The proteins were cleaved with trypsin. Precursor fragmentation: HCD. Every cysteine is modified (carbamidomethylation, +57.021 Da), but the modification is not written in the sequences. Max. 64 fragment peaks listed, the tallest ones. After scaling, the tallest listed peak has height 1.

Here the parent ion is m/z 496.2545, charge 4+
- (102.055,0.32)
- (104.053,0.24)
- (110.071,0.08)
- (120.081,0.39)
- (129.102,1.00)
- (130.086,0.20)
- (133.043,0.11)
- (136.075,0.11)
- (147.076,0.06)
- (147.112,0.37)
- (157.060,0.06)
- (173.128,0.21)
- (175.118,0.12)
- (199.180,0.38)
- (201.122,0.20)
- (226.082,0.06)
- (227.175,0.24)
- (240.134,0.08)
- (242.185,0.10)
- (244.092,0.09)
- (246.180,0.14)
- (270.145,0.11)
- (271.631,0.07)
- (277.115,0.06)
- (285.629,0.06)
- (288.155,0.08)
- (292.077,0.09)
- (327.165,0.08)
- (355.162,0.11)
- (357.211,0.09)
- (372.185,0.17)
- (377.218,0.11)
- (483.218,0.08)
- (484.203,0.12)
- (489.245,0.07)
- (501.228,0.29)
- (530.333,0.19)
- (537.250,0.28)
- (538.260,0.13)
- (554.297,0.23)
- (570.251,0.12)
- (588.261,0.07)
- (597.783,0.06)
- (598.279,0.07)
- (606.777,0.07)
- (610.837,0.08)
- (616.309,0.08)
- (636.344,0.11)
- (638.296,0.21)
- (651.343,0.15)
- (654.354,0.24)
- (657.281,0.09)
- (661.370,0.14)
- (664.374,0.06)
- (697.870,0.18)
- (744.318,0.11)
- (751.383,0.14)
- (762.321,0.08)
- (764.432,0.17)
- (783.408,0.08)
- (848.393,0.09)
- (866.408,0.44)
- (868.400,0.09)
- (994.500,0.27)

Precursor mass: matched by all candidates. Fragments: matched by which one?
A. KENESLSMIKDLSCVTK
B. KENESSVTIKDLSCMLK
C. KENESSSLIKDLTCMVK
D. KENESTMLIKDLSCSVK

Final answer: C, KENESSSLIKDLTCMVK. Matched b and y ions: 5 for A, 12 for B, 17 for C and 6 for D.

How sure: 99%
Fragment matches:
immonium E 102.06
immonium M 104.05
y(1)-H2O+ 129.10
y(1)-NH3+ 130.09
immonium C(cam) 133.04
y(1)+ 147.11
int. SL-CO 173.13
int. LI-CO 199.18
int. SL 201.12
int. EN-H2O 226.08
int. LI 227.18
b(2)-H2O+ 240.13
int. IK 242.19
int. EN 244.09
y(2)+ 246.18
int. SSL-H2O 270.15
b(5)-H2O++ 285.63
int. SSL 288.16
int. CM 292.08
b(3)-NH3+ 355.16
int. IKD 357.21
b(3)+ 372.19
y(3)+ 377.22
b(4)-H2O+ 483.22
b(4)-NH3+ 484.20
y(8)-NH3++ 489.25
b(4)+ 501.23
y(4)+ 537.25
y(9)++ 554.30
b(5)-H2O+ 570.25
b(5)+ 588.26
y(10)++ 610.84
b(11)++ 616.31
y(5)+ 638.30
y(11)++ 654.35
b(6)-H2O+ 657.28
y(12)++ 697.87
b(7)-H2O+ 744.32
y(6)+ 751.38
b(7)+ 762.32
y(7)-H2O+ 848.39
y(7)+ 866.41
y(8)+ 994.50